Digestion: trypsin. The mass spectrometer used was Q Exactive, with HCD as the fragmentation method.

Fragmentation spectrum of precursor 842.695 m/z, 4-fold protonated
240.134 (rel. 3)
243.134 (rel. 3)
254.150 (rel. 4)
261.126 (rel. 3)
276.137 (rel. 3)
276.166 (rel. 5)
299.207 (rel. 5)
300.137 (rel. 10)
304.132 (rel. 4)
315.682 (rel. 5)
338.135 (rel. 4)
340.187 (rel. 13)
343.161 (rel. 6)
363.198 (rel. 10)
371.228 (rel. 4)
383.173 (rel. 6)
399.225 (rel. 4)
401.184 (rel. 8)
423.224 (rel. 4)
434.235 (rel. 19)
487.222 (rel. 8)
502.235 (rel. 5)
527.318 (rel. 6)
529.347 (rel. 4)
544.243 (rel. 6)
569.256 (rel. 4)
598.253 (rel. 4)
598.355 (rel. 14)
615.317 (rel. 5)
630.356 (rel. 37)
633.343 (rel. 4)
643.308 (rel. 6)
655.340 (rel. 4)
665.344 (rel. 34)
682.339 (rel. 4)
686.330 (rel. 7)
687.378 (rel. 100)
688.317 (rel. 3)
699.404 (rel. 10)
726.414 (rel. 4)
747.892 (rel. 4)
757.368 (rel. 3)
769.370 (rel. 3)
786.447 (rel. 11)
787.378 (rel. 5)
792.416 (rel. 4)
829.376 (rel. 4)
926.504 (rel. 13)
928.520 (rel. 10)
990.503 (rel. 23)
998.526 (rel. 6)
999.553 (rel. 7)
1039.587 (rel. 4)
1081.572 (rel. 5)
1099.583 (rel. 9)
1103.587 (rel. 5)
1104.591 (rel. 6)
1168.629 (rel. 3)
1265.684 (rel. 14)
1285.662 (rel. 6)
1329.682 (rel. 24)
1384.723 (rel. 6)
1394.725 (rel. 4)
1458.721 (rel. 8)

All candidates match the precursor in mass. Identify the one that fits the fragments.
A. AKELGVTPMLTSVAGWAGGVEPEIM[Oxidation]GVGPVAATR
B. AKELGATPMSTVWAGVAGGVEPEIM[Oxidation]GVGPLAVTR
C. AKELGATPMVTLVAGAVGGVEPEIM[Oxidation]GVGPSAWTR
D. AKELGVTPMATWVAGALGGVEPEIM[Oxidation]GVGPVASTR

Option D: AKELGVTPMATWVAGALGGVEPEIM[Oxidation]GVGPVASTR.

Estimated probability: 0.99
Ions assigned: int. EL 243.134, int. VGP 254.150, int. IM[Oxidation] 261.126, y2 276.166, int. PMA 300.137, int. MAT 304.132, y6(2+) 315.682, int. PEI 340.187, int. GGVE 343.161, y3 363.198, int. KEL 371.228, int. ELGV 399.225, int. TPMA 401.184, y4 434.235, int. PEIM[Oxidation] 487.222, int. PEIM[Oxidation]G 544.243, b6 598.355, y6 630.356, y13-64(2+) 633.343, int. PEIM[Oxidation]GV 643.308, y13(2+) 665.344, int. PMATWV 686.330, y7 687.378, b7 699.404, b15-18(2+) 747.892, y8 786.447, b16(2+) 792.416, y10-64 926.504, y10 990.503, b10 998.526, y11-64 1039.587, b11-18 1081.572, b11 1099.583, y11 1103.587, y11 isotope 1104.591, y12-64 1168.629, y13-64 1265.684, b12 1285.662, y13 1329.682, b13 1384.723, y14-64 1394.725, y14 1458.721